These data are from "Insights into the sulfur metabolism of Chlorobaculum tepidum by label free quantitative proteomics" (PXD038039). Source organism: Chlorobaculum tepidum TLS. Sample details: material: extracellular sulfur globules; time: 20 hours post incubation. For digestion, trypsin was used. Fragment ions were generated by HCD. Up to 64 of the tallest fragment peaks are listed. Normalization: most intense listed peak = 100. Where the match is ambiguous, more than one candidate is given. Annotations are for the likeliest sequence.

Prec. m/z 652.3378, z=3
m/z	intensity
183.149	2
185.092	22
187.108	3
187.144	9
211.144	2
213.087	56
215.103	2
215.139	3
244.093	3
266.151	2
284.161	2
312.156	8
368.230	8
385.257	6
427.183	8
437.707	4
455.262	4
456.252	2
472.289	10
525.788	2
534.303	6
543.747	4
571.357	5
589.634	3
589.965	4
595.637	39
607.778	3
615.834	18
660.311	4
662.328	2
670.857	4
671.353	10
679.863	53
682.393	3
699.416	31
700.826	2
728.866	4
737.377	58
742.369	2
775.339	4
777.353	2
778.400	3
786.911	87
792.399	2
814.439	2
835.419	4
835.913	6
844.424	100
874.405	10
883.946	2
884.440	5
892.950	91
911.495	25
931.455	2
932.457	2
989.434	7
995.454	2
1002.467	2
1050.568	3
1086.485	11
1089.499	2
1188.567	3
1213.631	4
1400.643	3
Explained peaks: 385.257 is y3 +PIR, 472.289 is y4 +S, 571.357 is y5 +V, 699.416 is y6 +Q, 814.439 is y7 +D, 911.495 is y8 +P, 456.252 is y8++, 534.303 is y9++ +R, 615.834 is y10++ +Y, 679.863 is y11++ +Q, 737.377 is y12++ +D, 786.911 is y13++ +V, 844.424 is y14++ +D, 892.950 is y15++ +P, 595.637 is y15+++, 742.369 is b13++, 368.230 is y3-NH3, 455.262 is y4-NH3, 682.393 is y6-NH3, 1050.568 is y9-NH3, 525.788 is y9-NH3++, 1213.631 is y10-NH3, 670.857 is y11-H2O++, 671.353 is y11-NH3++, 728.866 is y12-NH3++, 778.400 is y13-NH3++, 835.419 is y14-H2O++, 835.913 is y14-NH3++, 883.946 is y15-H2O++, 884.440 is y15-NH3++, 183.149 is int PI-CO, 185.092 is int SP, 187.108 is int VS, 211.144 is int PI, 213.087 is int PD, 215.103 is int DV, 244.093 is int DQ, 266.151 is int VSP-H2O, 284.161 is int VSP, 312.156 is int VPD, 427.183 is int PDVD
Best candidate: AVPDVDQYRPDQVSPIR
Confidence: 0.99
Mods: none
Monoisotopic mass: 1953.9908 Da
Mass error: +0.4 ppm
From protein: Zeta-carotene desaturase (CT1414, Q8KCK1)
Location: 400-416
Taxon: Chlorobaculum tepidum
Order taken from the database: A1-V2, P15-R17